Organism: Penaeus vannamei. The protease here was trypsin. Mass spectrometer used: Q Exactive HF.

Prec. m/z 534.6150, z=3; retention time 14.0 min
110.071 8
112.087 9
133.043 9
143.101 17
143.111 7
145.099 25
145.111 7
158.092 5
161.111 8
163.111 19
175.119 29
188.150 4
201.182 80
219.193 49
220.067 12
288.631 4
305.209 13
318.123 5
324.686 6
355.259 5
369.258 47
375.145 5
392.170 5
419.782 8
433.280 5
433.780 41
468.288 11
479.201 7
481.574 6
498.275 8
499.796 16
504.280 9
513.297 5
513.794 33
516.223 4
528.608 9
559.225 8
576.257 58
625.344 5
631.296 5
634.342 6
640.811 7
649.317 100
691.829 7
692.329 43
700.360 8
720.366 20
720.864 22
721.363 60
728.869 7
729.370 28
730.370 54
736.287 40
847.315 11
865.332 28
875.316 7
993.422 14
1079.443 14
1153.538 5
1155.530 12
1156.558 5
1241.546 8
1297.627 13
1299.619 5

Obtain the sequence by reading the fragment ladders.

The precursor at m/z 534.6150 with charge 3+ has a neutral mass of 1600.823 Da.

The y ions, taken from the C-terminus, build up from water plus a proton (19.018):
y1 175.119: +156.101 = R
y3 392.170: +217.051 = a gap that fits C(+57.02) + G (order open)
y4 479.201: +87.031 = S
y5 576.257: +97.056 = P
y6 736.287: +160.030 = C(+57.02)
y7 865.332: +129.045 = E
Difference between MH+ and the last y ion: 736.50 = K(+304.21) with the terminal +304.21

These singly charged ions give only part of the sequence: [iTRAQ8plex]-K[iTRAQ8plex]EC[Carbamidomethyl]PS(217.051 Da)R.

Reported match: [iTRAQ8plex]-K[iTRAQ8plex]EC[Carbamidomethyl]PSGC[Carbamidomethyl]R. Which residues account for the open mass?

217.051: GC[Carbamidomethyl], 217.052 by calculation
The whole peptide comes to 1600.828 Da, against 1600.823 measured.

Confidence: 99%
Peak assignments: 576.26 y5 | 369.26 b1²⁺ | 433.78 b2²⁺ | 736.29 y6 | 513.79 b3²⁺ | 175.12 y1 | 865.33 y7 | 305.21 cleaved tag | 847.32 y7-H2O | 112.09 imm(R-NH3) | 133.04 imm(C(cam)) | 528.61 precursor-H2O³⁺ | 559.23 y5-NH3 | 479.20 y4 | 634.34 b6²⁺ | 158.09 y1-NH3 | 318.12 y2-NH3 | 392.17 y3 | 625.34 b6-H2O²⁺ | 375.15 y3-NH3 | 288.63 y5²⁺